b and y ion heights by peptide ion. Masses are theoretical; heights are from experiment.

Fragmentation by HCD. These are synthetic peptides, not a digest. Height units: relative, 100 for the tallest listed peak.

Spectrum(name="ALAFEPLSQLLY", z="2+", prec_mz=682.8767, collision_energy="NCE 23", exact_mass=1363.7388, x=[182.08,185.13,256.17,295.17,403.23,408.25,532.28,536.31,623.34,629.33,742.41,829.45,833.48,957.50,962.52,1070.59,1109.59,1180.62,1183.67], I=[72,20,23,57,14,6,44,33,8,3,14,6,59,55,8,100,3,2,25], ion=["y1","b2","b3","y2","b4","y3","b5","y4","y5","b6","b7","b8","y7","b9","y8","b10","y9","y10","b11"])

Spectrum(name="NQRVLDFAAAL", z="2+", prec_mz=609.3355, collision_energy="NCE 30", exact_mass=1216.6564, x=[132.10,203.14,243.11,274.18,363.70,399.21,437.23,472.75,498.28,508.27,543.79,611.36,726.39,873.46,944.49,1015.53,1086.57], I=[29,66,6,10,6,8,48,100,6,40,6,15,46,32,64,77,19], ion=["y1","y2","b2","y3","b6²⁺","b3","b7²⁺","b8²⁺","b4","b9²⁺","b10²⁺","b5","b6","b7","b8","b9","b10"])

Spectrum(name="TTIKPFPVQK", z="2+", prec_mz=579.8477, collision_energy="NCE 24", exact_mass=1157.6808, x=[147.11,203.10,275.17,316.19,393.23,422.26,442.77,444.28,471.29,478.80,506.79,529.32,618.36,688.40,715.41,843.51,884.52,956.59,1012.58], I=[17,13,12,7,5,13,3,6,12,18,5,7,2,12,100,21,24,15,17], ion=["y1","b2","y2","b3","b7²⁺","y7²⁺","b8²⁺","b4","y4","y8²⁺","b9²⁺","y9²⁺","y5","b6","y6","y7","b8","y8","b9"])